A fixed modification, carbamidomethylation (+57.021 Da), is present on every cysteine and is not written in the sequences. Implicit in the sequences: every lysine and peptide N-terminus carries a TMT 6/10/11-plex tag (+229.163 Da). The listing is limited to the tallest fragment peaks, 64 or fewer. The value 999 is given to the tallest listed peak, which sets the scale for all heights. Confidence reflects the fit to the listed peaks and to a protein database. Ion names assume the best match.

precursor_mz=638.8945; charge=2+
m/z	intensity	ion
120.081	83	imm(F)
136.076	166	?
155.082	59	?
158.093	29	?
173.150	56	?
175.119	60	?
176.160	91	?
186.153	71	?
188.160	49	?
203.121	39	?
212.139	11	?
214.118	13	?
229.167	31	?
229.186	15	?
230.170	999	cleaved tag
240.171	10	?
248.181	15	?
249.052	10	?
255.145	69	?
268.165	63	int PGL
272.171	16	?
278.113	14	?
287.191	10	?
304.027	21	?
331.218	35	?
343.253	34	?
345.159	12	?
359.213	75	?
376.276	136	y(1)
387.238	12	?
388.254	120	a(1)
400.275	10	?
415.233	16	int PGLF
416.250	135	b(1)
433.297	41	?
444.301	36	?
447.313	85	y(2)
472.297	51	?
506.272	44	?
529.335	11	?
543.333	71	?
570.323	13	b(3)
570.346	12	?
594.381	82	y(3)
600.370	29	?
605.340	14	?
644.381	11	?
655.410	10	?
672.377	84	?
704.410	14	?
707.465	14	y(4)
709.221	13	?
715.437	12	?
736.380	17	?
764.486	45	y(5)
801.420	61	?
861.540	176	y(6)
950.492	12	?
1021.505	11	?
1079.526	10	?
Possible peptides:
1. WPGLFAK: 0.99
Calculated monoisotopic mass: 1275.7745 Da
Mass error: -0.1 ppm
Matched intensity: 55%
Cleavages seen: 6 of 6
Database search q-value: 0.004
Termini: one end was not made by the enzyme
Order not shown by the fragments: none

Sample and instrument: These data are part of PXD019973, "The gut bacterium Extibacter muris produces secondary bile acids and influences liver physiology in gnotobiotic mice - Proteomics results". The material is from Mus musculus. Experimental condition: material: liver. Enzyme used for proteolysis: trypsin. Mass spectrometer used: Q Exactive HF.